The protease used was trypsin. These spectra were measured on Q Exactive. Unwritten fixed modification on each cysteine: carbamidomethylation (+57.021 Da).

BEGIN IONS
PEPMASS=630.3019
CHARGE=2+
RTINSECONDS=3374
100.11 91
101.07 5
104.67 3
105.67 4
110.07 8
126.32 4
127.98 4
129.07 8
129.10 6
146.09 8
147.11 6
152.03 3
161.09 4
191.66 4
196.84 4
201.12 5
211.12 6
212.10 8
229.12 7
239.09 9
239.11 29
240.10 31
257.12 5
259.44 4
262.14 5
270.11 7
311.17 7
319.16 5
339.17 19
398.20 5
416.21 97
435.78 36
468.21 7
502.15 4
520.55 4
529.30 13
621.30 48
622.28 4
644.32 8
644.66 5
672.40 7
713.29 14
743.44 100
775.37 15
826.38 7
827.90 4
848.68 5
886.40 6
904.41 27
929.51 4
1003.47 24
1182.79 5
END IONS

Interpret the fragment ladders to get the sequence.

Precursor at m/z 630.3019 and 2+, hence neutral mass 1258.589 Da.

y series, read from the C-terminus, beginning at water plus a proton (19.018):
y1 147.11: +128.09 = K
y2 262.14: +115.03 = D
y3 319.16: +57.02 = G
y4 416.21: +97.05 = P
y5 529.30: +113.09 = L/I
y6 644.32: +115.02 = D
y7 775.37: +131.05 = M
y8 904.41: +129.04 = E
y9 1003.47: +99.06 = V
Last y ion to whole peptide (MH+): 256.13 = tentatively Q + Q

The steps fix <256.13>VEMDLPGDK, where a mass stands for residues that they leave open. Leu and Ile weigh the same, so both are written L.

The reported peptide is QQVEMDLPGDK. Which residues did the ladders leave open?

Gap 256.13 -> QQ (256.117)
The peptide's calculated mass is 1258.586 Da.

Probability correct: 99%
Identified fragments:
m/z 416.21: y4+
m/z 621.30: parent-H2O++
m/z 240.10: b2-NH3+
m/z 239.11: b2-H2O+
m/z 904.41: y8+
m/z 1003.47: y9+
m/z 339.17: b3-NH3+
m/z 775.37: y7+
m/z 713.29: b6-H2O+
m/z 529.30: y5+
m/z 644.32: y6+
m/z 229.12: internal VE
m/z 826.38: b7-H2O+
m/z 468.21: b4-NH3+
m/z 270.11: internal PGD
m/z 147.11: y1+
m/z 886.40: y8-H2O+
m/z 129.10: y1-H2O+
m/z 257.12: b2+
m/z 101.07: a1+
m/z 319.16: y3+
m/z 398.20: y4-H2O+
m/z 201.12: internal VE-CO
m/z 262.14: y2+